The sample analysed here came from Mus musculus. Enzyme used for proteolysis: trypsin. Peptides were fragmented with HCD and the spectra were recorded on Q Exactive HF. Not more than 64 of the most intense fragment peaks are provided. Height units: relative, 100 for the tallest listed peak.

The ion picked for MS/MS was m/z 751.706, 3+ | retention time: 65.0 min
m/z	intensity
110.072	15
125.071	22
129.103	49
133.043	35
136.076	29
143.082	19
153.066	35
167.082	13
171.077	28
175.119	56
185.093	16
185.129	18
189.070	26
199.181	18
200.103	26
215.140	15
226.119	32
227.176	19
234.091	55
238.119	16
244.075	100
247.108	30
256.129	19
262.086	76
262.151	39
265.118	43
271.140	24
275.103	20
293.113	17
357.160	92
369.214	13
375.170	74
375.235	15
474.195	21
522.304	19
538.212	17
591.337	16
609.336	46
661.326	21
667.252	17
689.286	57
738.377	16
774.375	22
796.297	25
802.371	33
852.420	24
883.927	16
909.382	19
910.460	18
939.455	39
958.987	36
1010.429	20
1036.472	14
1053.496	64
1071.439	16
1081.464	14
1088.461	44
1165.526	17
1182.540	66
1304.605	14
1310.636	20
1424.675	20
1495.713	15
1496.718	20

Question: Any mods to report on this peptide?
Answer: The answer is yes: carbamidomethylation on C1.

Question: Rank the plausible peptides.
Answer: C(cam)TLLAAQANKENSNESFISR
Probability: 99%

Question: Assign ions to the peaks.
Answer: a1 = 133.043, internal AA = 143.082, y1 = 175.119, internal LA = 185.129, internal LL-CO = 199.181, internal AQ = 200.103, internal TL = 215.140, internal LL = 227.176, a2 = 234.091, b2-H2O = 244.075, b2 = 262.086, y2 = 262.151, internal AAQ = 271.140, b3-H2O = 357.160, b3 = 375.170, y3 = 375.235, y4 = 522.304, y5 = 609.336, y6 = 738.377, y7 = 852.420, y8 = 939.455, y9-NH3 = 1036.472, y9 = 1053.496, y10 = 1182.540, y11 = 1310.636, y12 = 1424.675, y13 = 1495.713, y13 iso1 = 1496.718

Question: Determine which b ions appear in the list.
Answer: b2 and b3.

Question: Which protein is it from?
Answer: Rabankyrin-5 (Ankfy1, Q810B6), residues 34 to 53.

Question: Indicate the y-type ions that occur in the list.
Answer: y1, y2, y3, y4, y5, y6, y7, y8, y9, y10, y11, y12 and y13.

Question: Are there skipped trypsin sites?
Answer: No cut occurred after K10, so the count is 1.